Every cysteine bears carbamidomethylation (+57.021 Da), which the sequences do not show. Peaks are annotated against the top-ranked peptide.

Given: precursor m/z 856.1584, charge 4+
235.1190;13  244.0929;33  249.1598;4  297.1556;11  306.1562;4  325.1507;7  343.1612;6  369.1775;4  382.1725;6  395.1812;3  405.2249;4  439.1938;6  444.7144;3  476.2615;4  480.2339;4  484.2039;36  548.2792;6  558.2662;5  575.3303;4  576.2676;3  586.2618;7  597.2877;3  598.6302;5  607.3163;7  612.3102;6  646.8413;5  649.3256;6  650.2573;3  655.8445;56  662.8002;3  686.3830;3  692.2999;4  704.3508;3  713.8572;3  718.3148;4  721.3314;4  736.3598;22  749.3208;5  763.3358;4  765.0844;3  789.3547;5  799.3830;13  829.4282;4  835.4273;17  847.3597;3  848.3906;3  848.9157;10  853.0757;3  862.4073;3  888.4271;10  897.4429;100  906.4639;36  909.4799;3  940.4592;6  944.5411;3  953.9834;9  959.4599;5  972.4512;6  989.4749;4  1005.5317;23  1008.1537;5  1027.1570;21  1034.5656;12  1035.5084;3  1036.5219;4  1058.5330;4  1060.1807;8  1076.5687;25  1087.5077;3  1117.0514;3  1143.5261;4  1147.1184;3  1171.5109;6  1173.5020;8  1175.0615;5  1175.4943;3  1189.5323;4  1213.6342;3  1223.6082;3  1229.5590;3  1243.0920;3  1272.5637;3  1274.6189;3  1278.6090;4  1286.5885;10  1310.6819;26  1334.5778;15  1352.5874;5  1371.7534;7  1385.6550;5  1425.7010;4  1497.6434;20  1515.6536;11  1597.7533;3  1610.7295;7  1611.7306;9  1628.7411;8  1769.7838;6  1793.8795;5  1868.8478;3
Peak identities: 548.2792 y5, 649.3256 y6, 736.3598 y7, 835.4273 y8, 906.4639 y9, 1005.5317 y10, 1076.5687 y11, 1213.6342 y12, 607.3163 y12(2+), 1310.6819 y13, 655.8445 y13(2+), 1425.7010 y14, 1597.7533 y16, 799.3830 y16(2+), 848.9157 y17(2+), 1793.8795 y18, 897.4429 y18(2+), 598.6302 y18(3+), 953.9834 y19(2+), 1035.5084 y20(2+), 1117.0514 y21(2+), 1243.0920 y23(2+), 1278.6090 y24(2+), 1008.1537 y28(3+), 1027.1570 y29(3+), 1060.1807 y30(3+), 244.0929 b2, 343.1612 b3, 1189.5323 b11, 1352.5874 b12, 1515.6536 b13, 1628.7411 b14, 646.8413 y13-H2O(2+), 704.3508 y14-H2O(2+), 325.1507 b3-H2O, 382.1725 b4-H2O, 439.1938 b5-H2O, 586.2618 b6-H2O, 749.3208 b7-H2O, 848.3906 b8-H2O, 1171.5109 b11-H2O, 1334.5778 b12-H2O, 1497.6434 b13-H2O, 1610.7295 b14-H2O, 235.1190 internal-PH, 306.1562 internal-PHA, 369.1775 internal-PVGD, 405.2249 internal-PHAV, 476.2615 internal-PHAVA, 484.2039 internal-PVGDD, 575.3303 internal-PHAVAV, 1611.7306 b14-H2O M+1
Putative peptide: ENVGGFYVAHDYYIPVGDDPHAVAVSTGTNTR
ID confidence: high
Modified residues: none | Formula: C152H221N41O50 | Mass error: +1.0 ppm | Explained intensity: 75% | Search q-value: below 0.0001 | Organism: Cupriavidus necator | Order not fixed by the main ion series: E1-N2, G5-V8, H10-D11, G17-D18, G28-R32

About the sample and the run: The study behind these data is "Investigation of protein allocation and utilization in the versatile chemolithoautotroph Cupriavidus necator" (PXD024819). The sample derives from Cupriavidus necator H16. Sample details: strain: H16 (DSM 428); genome: GCA_000009285.2; material: whole cells; setting: chemostat steady state; medium: minimal medium, ammonium limitation (fructose carbon source); dilution rate: 0.25 per hour. The digestion used trypsin. Acquired on Q Exactive HF with HCD.